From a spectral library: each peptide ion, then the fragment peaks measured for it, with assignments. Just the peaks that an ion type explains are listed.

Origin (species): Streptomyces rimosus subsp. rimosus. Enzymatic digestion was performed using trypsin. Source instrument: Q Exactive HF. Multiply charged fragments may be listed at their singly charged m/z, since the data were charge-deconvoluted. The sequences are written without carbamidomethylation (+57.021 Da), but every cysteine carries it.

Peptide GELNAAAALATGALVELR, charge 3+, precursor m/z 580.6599
158.092|18[y(1)-NH3] 159.076|44[a(2)] 175.120|59[y(1)]
187.072|45[b(2)] 214.119|21[int AAA] 242.150|54[int GAL]
288.204|36[y(2)] 300.153|18[b(3)] 342.213|16[y(6)-NH3^2+]
417.247|27[y(3)] 516.316|78[y(4)] 629.399|53[y(5)]
698.353|20[b(8)] 700.439|30[y(6)] 757.460|100[y(7)]
858.507|60[y(8)] 911.537|27[y(9)-H2O] 929.547|53[y(9)]
1024.622|17[y(10)-H2O]
P(correct): 99%

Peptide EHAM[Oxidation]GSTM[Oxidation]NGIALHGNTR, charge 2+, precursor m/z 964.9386
175.118|60[y(1)] 249.099|41[b(2)-H2O] 267.110|88[b(2)]
320.135|38[b(3)-H2O] 338.146|71[b(3)] 447.235|96[y(4)]
584.292|97[y(5)] 697.373|65[y(6)] 768.412|100[y(7)]
900.428|27[y(17)^2+] 938.511|37[y(9)] 1052.559|22[y(10)]
1097.469|15[b(11)-CH4SO] 1199.601|18[y(11)] 1300.666|24[y(12)]
1444.699|59[y(14)]
P(correct): 99%